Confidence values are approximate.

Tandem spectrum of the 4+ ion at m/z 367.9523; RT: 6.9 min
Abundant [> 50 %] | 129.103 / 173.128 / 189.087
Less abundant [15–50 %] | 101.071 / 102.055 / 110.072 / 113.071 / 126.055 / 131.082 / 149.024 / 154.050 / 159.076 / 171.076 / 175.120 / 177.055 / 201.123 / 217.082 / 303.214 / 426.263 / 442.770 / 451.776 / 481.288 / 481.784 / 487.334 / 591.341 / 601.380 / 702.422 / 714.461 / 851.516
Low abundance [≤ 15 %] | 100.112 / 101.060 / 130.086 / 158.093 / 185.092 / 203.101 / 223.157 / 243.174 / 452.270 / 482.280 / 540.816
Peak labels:
mz,ion
175.120,y1+
303.214,y2+
487.334,y4+
601.380,y5+
714.461,y6+
851.516,y7+
426.263,y7++
540.816,y9++
591.341,y10++
159.076,b2+
158.093,y1-NH3+
481.784,y8-NH3++
131.082,a2+
101.071,Imm-Q
102.055,Imm-E
110.072,Imm-H
Rank 1: ASETTQHINAIKR
Assignment confidence: very high
Not ruled out: n/a
Formula: C61H105N21O21 | Calculated monoisotopic mass: 1467.7794 Da | Mass error: +0.5 ppm | Backbone bonds with an ion: 9 of 12 | Observed mass: 1467.780 Da

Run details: The sample originates from Homo sapiens. The sample: material: ejaculated spermatozoa. Enzyme: trypsin. Frag. method: HCD.